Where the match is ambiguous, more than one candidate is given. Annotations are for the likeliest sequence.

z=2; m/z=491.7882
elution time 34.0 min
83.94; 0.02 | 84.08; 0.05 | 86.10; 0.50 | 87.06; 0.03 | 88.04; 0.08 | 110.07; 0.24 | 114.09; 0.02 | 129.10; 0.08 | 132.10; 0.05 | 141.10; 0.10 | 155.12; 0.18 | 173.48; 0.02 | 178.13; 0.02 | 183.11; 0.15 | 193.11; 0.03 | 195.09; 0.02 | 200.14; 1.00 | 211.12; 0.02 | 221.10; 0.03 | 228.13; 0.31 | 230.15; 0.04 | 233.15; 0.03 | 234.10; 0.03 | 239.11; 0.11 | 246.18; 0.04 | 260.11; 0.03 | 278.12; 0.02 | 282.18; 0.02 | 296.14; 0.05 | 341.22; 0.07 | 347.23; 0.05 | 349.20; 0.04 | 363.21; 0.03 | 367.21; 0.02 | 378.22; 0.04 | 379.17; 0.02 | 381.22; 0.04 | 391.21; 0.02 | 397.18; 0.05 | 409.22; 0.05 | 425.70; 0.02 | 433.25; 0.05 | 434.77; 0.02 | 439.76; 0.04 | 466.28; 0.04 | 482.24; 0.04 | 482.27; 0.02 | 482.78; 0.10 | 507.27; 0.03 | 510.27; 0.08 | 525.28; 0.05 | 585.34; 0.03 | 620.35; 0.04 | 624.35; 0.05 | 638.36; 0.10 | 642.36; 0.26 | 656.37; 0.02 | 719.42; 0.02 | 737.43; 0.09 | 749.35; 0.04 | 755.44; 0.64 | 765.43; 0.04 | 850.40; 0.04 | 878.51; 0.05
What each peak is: 84.08 is immonium K-NH3, 86.10 is immonium L/I, 87.06 is a1, 110.07 is immonium H, 200.14 is a2, 211.12 is int TH-CO, 221.10 is int TH-H2O, 228.13 is b2, 230.15 is int TK, 239.11 is int TH, 246.18 is y2, 278.12 is int GTH-H2O, 296.14 is int GTH, 341.22 is b3, 347.23 is y3, 349.20 is int HTK-H2O, 367.21 is int HTK, 378.22 is y7²⁺, 397.18 is int GTHT, 409.22 is int LGTH, 433.25 is b8²⁺, 434.77 is y8²⁺, 466.28 is y4-H2O, 482.78 is p-H2O²⁺, 585.34 is y5, 624.35 is y6-H2O, 642.36 is y6, 737.43 is y7-H2O, 755.44 is y7
Peptide call: NILGTHTKV
How sure: 99%
Also possible: nothing close
Chemical formula: C43H75N13O13
Monoisotopic mass: 981.5607 Da
Precursor mass error: +1.1 ppm
Intensity explained: 72%
Bonds covered: 7 of 8
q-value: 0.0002
Protein: Signal transducer and activator of transcription 1-alpha/beta (STAT1, P42224)
Location: 381-389
Organism: Homo sapiens
Order taken from the database: T5-H6

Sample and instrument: The sample analysed here came from Homo sapiens. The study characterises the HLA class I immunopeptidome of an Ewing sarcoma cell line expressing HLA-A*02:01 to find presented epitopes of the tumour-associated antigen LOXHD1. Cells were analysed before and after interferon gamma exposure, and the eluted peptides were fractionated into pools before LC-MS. Recorded for this sample: run type: fraction series; strain: SK-N-MC expressing HLA-A*02:01; material: cells; health: Ewing sarcoma; treatment: interferon gamma; dose: 100 IU/mL; time: 24 h; extract: HLA class I peptides (bb7.2 immunoprecipitation); fraction: 5. The samples were not digested with a protease. Tandem mass spectra were obtained on Orbitrap Fusion by means of HCD fragmentation.